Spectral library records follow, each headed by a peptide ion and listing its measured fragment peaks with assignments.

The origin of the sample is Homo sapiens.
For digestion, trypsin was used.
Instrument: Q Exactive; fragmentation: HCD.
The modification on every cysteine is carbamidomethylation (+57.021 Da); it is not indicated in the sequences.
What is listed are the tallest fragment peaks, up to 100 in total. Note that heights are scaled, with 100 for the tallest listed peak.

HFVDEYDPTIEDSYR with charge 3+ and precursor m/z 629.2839
102.06 / 6 [imm(E)]
110.07 / 46 [imm(H)]
112.11 / 5
116.07 / 6
119.05 / 3
120.08 / 12 [imm(F)]
129.10 / 5
130.05 / 4
136.08 / 100 [imm(Y)]
138.07 / 4
143.12 / 3
147.08 / 3
147.11 / 3
153.10 / 4
157.13 / 3
158.09 / 5 [y_1-NH3]
169.13 / 3
171.11 / 31 [PT-CO internal]
173.13 / 6
175.12 / 21 [y_1]
181.10 / 22 [PT-H2O internal]
185.09 / 5 [DP-CO internal]
185.13 / 3
187.14 / 5 [TI-CO internal]
197.13 / 7 [TI-H2O internal]
199.07 / 3
199.11 / 22 [PT internal]
201.12 / 4
212.12 / 4
213.09 / 4 [DP internal]
215.10 / 5 [VD internal]
215.14 / 7 [TI internal]
217.08 / 4 [DE-CO internal]
219.15 / 5 [FV-CO internal]
227.18 / 4
243.13 / 5 [IE internal]
245.08 / 7 [DE internal]
247.11 / 3
247.14 / 3 [FV internal]
251.10 / 2 [SY internal]
255.13 / 6
257.14 / 29 [a_2]
262.07 / 3
266.19 / 6
279.10 / 15 [YD internal]
285.14 / 65 [b_2]
293.11 / 4 [EY internal]
294.18 / 5 [PTI-H2O internal]
296.13 / 8 [DPT-H2O internal]
298.21 / 4
312.19 / 3 [PTI internal]
314.14 / 2 [DPT internal]
321.16 / 6 [y_2-NH3]
338.18 / 5 [y_2]
344.15 / 4 [VDE internal]
346.18 / 13
362.17 / 3 [FVD internal]
364.16 / 3
364.67 / 3
366.19 / 22 [b_3-H2O]
372.19 / 2
384.20 / 16 [b_3]
408.14 / 3 [DEY internal]
417.21 / 22
425.21 / 42 [y_3]
441.24 / 3 [PTIE internal]
481.74 / 3 [y_8-H2O(2+)]
490.74 / 36 [y_8(2+)]
499.23 / 25 [b_4]
528.23 / 3
529.22 / 3
540.24 / 37 [y_4]
570.36 / 3
586.28 / 4
600.28 / 7 [b_10-H2O(2+)]
610.26 / 4 [b_5-H2O]
651.27 / 8 [y_5-H2O]
669.29 / 86 [y_5]
671.28 / 6
692.26 / 2
728.40 / 9
729.40 / 15
763.35 / 5 [a_6]
773.32 / 4 [b_6-H2O]
782.37 / 60 [y_6]
785.36 / 3
791.34 / 19 [b_6]
844.42 / 3
865.41 / 5 [y_7-H2O]
883.42 / 35 [y_7]
888.35 / 5 [b_7-H2O]
893.40 / 14
895.40 / 3
906.36 / 64 [b_7]
962.46 / 25 [y_8-H2O]
980.47 / 38 [y_8]
1002.49 / 4
1077.47 / 3
1086.46 / 12 [b_9-H2O]
1104.46 / 5 [b_9]
Reliability: 99%

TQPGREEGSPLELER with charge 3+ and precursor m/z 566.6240
101.07 / 7 [imm(Q)]
102.06 / 8 [imm(E)]
110.07 / 10
116.07 / 3
119.08 / 34
120.08 / 11
129.07 / 3
129.10 / 15
130.05 / 4
130.09 / 3
133.06 / 2
136.08 / 17
143.12 / 14
147.08 / 6
147.11 / 6
148.06 / 3
155.08 / 3
158.09 / 2 [y_1-NH3]
159.08 / 3
159.09 / 3
159.11 / 5
166.05 / 2
169.13 / 2
171.11 / 11
173.09 / 4
173.13 / 5
175.12 / 18 [y_1]
178.05 / 8
179.04 / 7
183.15 / 3
185.13 / 4
187.11 / 4
195.08 / 12
197.13 / 4
199.11 / 3
199.15 / 3
199.18 / 2
200.10 / 3
201.12 / 6
202.12 / 2 [a_2]
203.10 / 6
207.11 / 5
211.15 / 3
212.10 / 4 [b_2-H2O]
213.09 / 5 [b_2-NH3]
215.14 / 3
226.12 / 3
227.14 / 5
229.12 / 2
230.11 / 22 [b_2]
231.10 / 3
235.11 / 7
242.15 / 4
244.17 / 3
245.08 / 3
247.11 / 2
251.15 / 3
262.11 / 3
278.15 / 3
288.20 / 3
296.16 / 5
304.16 / 4 [y_2]
315.13 / 2
316.19 / 3
322.19 / 3
363.18 / 3
378.72 / 6 [y_6(2+)]
387.20 / 3
390.21 / 3
417.25 / 5 [y_3]
419.72 / 3
468.25 / 2
473.25 / 4
494.21 / 4
516.32 / 3
526.94 / 3
546.29 / 6 [y_4]
549.28 / 3
557.78 / 3
558.29 / 3
642.40 / 3
663.35 / 4
686.34 / 3 [y_12(2+)]
705.35 / 3
719.35 / 4
725.87 / 4 [y_13-H2O(2+)]
726.37 / 7 [y_13-NH3(2+)]
734.87 / 100 [y_13(2+)]
756.43 / 5 [y_6]
791.40 / 4
828.45 / 3
832.44 / 3
838.43 / 4
886.47 / 2
892.45 / 4
899.50 / 4
900.49 / 3 [y_8]
901.37 / 3
945.51 / 3
963.49 / 4
Reliability: 99%